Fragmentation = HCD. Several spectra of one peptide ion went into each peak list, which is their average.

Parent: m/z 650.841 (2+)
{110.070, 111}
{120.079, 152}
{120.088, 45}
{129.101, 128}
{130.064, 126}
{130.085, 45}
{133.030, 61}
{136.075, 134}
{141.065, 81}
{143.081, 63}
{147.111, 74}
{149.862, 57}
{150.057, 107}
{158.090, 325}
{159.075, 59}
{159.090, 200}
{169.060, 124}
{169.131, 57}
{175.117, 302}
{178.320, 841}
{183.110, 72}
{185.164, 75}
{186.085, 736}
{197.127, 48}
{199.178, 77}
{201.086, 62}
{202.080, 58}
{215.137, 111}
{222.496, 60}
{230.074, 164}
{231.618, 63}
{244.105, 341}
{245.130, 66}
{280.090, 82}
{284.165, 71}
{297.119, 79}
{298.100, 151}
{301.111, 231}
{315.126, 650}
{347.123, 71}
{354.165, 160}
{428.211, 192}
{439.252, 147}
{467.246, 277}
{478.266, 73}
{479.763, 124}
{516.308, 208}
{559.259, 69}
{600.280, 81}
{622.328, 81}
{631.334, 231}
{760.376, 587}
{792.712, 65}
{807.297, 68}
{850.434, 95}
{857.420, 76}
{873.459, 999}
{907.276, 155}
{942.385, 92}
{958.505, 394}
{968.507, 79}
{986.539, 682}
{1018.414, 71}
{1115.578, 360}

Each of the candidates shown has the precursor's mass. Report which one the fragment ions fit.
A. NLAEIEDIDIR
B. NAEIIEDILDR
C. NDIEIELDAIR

Candidate B: NAEIIEDILDR. The number of matched b and y ions is 6 for A, 10 for B and 4 for C.

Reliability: 99%
Peaks accounted for: {"y1": 175.117, "y4": 516.308, "y5": 631.334, "y6": 760.376, "y7": 873.459, "y8": 986.539, "y9": 1115.578, "b2": 186.085, "b3": 315.126, "b4": 428.211, "b2-NH3": 169.060, "b3-H2O": 297.119, "b3-NH3": 298.100, "a2": 158.090, "int(AE)": 201.086}